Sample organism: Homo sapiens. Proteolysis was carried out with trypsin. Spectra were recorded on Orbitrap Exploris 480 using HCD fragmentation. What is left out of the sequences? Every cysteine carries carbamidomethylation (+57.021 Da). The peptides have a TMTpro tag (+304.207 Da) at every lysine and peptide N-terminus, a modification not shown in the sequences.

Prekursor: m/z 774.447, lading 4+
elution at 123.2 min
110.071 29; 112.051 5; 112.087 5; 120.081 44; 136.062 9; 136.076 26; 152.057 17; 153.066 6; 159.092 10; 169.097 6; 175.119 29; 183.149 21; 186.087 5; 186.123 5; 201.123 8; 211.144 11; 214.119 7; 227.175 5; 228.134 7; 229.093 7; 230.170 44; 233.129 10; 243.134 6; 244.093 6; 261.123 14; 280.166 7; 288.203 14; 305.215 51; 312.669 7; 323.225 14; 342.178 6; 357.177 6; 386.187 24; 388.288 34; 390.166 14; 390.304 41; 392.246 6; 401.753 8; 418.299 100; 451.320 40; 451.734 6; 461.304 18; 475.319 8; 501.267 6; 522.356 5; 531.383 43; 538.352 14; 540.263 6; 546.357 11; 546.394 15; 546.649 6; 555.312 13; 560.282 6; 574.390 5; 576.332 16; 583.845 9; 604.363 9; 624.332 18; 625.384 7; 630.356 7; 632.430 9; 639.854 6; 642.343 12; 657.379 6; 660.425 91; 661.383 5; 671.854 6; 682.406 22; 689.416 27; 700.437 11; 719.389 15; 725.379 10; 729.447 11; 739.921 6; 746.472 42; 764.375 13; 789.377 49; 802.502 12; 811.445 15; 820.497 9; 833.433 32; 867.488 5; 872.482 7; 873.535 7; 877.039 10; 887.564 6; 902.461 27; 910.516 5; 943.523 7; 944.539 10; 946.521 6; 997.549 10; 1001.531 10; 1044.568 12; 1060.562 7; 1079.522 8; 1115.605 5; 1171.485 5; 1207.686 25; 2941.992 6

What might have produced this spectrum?
SYSM[+15.9949]IVNNLLKPISVEGSSK
How sure: high, 99%

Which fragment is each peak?
y1 at 451.32, y2 at 538.35, y3 at 625.38, y4 at 682.41, y5 at 811.45, y6 at 910.52, y7 at 997.55, y9 at 1207.69, y10 2+ at 820.50, y11 2+ at 877.04, b1 at 392.25, b2 at 555.31, b3 at 642.34, b4 at 789.38, b5 at 902.46, b6 at 1001.53, b11 2+ at 944.54, b3-H2O at 624.33, b4-CH4SO at 725.38, internal-NNL at 342.18, imm(Y) at 136.08, tag ion at 305.22